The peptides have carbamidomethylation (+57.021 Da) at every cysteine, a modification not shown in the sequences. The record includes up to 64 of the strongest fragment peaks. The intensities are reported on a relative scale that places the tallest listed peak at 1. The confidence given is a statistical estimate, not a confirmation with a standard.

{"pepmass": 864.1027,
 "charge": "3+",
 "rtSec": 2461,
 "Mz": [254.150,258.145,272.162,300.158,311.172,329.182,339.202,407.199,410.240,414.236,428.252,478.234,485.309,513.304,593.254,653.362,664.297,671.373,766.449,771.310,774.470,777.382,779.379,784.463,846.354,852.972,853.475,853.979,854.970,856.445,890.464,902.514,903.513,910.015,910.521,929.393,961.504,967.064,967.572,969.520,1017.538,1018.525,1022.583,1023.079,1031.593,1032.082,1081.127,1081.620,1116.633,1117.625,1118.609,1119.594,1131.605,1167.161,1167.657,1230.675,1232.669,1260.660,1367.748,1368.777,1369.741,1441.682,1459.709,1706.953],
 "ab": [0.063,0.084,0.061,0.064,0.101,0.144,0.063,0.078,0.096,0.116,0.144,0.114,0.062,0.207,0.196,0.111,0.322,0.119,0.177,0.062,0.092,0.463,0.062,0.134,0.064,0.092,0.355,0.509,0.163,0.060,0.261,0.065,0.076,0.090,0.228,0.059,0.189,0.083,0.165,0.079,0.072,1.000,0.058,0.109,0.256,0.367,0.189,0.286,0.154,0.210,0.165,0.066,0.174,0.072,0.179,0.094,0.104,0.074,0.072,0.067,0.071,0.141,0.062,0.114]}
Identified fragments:
407.20: y3
478.23: y4
593.25: y5
664.30: y6
777.38: y7
890.46: y8
961.50: y9
1018.53: y10
1131.61: y11
414.24: b4
513.30: b5
671.37: b7
784.46: b8
258.15: y2-18
653.36: b7-18
766.45: b8-18
853.48: b9-18
1441.68: b15-18
485.31: a5
254.15: internal GTI-18
272.16: internal GTI
300.16: internal IAD
311.17: internal TQV-18
329.18: internal TQV
Proposed sequence: AITQVGTISAN(deam)GDETIGAIIADAMEK (prob. 90%)
PTMs: deamidation on N11; Molecular formula: C109H184N28O42S; Precursor mass error: +0.7 ppm; Intensity explained: 48%; Protein's organism: Myxococcus xanthus; Precursor neutral mass: 2589.286 Da

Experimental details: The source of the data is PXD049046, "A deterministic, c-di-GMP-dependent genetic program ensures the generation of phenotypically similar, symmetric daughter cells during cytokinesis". The sample comes from Myxococcus xanthus. Experimental condition: material: cells; treatment: biotin 100 µM and cephalexin 35 µg/ml; time: 4 h; medium: 1% CTT liquid medium; extract: streptavidin enrichment of biotinylated proteins, on-bead tryptic digest. Digestion protease: trypsin. How were the spectra acquired? On Orbitrap Exploris 480, using HCD.